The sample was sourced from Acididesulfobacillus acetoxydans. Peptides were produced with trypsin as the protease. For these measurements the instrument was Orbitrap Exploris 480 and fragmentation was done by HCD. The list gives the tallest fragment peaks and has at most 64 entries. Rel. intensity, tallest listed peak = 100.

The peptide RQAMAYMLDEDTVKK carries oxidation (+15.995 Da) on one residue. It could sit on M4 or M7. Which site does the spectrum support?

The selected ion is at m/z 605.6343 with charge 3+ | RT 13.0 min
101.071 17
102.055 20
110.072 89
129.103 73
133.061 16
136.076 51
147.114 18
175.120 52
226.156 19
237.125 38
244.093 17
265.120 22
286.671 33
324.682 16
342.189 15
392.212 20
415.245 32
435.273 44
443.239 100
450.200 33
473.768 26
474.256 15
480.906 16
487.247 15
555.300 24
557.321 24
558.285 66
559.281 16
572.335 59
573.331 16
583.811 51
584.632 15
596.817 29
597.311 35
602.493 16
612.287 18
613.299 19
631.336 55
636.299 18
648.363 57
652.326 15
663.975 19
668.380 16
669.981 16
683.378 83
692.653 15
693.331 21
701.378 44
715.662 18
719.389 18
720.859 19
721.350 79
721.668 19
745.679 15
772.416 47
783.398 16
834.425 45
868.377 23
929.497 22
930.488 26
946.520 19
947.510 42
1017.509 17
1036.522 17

M7 carries the modification: RQAMAYM[Oxidation]LDEDTVKK. b4+ at 487.247 and b5+ at 558.285 can be matched with the modification on M7, but not with it on M4.

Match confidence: confident
What each peak is:
721.350,b6+
129.103,y1-H2O+
558.285,b5+
136.076,imm. Y
834.425,y7+
947.510,y8+
930.488,y8-NH3+
868.377,b7+
929.497,y8-H2O+
102.055,imm. E
147.114,y1+
101.071,imm. Q
573.331,y5-NH3+
474.256,y8++
487.247,b4+
Likely interfering peptide: RAGSAPKDQAQDQETHGGATSSAAEHFLR, 5+, precursor 605.50. Ions: y1+ 175.120, y3+ 435.273, b5+ 443.239, y4+ 572.335, y5+ 701.378, y6+ 772.416, y9+ 1017.509